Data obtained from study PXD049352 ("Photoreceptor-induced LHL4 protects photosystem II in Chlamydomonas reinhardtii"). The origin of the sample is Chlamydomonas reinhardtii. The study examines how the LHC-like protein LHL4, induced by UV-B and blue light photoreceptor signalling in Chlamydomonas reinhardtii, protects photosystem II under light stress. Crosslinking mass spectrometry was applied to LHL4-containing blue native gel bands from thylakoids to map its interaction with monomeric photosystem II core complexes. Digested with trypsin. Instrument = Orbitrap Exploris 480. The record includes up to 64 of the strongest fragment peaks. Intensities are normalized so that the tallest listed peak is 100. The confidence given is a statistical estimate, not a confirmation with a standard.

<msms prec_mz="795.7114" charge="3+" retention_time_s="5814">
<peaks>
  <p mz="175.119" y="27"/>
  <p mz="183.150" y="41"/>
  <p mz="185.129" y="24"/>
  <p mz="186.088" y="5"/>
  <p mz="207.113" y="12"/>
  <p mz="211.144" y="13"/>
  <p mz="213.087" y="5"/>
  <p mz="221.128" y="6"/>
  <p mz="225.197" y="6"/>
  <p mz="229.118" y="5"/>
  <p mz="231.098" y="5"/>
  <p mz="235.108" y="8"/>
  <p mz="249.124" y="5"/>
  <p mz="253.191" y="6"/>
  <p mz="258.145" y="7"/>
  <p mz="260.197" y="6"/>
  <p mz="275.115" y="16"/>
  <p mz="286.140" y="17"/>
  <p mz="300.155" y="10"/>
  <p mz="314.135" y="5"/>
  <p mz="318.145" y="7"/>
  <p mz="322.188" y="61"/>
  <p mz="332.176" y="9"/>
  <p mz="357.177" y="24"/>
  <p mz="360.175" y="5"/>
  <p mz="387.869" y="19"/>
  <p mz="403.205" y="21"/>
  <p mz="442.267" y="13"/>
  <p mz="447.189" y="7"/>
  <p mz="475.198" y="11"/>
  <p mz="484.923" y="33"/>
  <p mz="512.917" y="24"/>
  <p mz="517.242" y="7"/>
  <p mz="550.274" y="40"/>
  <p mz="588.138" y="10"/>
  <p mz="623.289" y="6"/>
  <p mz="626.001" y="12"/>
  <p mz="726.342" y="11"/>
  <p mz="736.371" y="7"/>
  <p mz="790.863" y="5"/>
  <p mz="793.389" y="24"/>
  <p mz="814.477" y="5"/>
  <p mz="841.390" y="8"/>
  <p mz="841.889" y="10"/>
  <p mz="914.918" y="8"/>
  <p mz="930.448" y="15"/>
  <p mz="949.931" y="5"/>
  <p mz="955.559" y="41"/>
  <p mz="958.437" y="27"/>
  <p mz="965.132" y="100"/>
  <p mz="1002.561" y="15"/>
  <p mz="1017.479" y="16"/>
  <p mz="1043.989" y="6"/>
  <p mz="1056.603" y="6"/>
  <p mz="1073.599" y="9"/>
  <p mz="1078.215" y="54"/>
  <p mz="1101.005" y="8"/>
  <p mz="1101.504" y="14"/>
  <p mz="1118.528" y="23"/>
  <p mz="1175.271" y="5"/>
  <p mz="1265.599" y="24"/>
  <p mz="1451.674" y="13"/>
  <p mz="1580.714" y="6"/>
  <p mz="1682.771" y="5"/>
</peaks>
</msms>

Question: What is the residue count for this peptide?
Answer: Length: 22 residues.

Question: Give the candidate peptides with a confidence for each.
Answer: ALDGISFTEWFTSHGGSMNSIK [0.99]

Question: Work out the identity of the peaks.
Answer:
260.197: y2
736.371: y7
793.389: y8
930.448: y9
1017.479: y10
1118.528: y11
1265.599: y12
1451.674: y13
726.342: y13^2
1580.714: y14
790.863: y14^2
841.390: y15^2
914.918: y16^2
958.437: y17^2
1101.005: y20^2
185.129: b2
300.155: b3
357.177: b4
360.175: y7-NH3^2
1101.504: y11-NH3
949.931: y17-NH3^2
258.145: internal-GIS
286.140: internal-LDG
841.889: y15^2 isotope

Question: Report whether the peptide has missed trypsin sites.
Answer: No site was missed.

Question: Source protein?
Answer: Zeta-carotene desaturase (CHLRE_07g314150v5, A8I647), residues 234 to 255.